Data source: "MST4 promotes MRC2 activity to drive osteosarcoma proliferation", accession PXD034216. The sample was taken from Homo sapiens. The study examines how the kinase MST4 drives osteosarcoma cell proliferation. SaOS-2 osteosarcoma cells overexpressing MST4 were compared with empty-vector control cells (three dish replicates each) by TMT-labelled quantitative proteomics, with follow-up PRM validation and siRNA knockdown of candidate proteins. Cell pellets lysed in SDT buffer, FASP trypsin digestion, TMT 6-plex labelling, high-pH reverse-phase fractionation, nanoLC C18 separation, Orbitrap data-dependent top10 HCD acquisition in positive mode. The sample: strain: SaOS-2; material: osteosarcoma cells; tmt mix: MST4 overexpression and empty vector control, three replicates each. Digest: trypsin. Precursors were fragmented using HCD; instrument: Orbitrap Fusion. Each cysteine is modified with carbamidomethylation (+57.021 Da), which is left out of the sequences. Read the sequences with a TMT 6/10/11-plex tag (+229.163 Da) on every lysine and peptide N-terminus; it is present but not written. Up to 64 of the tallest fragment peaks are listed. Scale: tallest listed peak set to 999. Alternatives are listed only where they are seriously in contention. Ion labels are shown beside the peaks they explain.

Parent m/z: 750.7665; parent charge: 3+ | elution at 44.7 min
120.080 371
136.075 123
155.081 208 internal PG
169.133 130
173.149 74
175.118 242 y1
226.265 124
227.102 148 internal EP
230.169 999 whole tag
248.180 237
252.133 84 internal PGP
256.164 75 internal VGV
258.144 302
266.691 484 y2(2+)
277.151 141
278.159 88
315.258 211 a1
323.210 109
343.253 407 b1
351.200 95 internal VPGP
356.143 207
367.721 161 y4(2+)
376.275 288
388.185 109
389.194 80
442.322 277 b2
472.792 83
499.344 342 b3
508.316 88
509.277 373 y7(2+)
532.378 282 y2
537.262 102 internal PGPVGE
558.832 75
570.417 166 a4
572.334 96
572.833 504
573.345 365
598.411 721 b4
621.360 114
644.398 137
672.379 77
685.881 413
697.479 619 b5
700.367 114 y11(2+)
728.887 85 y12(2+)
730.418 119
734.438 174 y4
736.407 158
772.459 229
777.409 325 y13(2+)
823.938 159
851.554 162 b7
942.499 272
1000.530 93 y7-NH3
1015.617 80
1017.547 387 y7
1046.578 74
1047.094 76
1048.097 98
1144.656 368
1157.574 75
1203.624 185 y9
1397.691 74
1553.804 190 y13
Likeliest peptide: LVGVVPGPVGEPADSDKR
Conf.: confident, 99%
PTMs: only the fixed ones
Chemical formula: C94[13C]8H170N24[15N]2O30
Calculated mass: 2249.2785 Da
Precursor error: -0.4 ppm
Taxon: Homo sapiens
Stretches of unproven order: P8-V9, G10-E11, P12-D14, S15-D16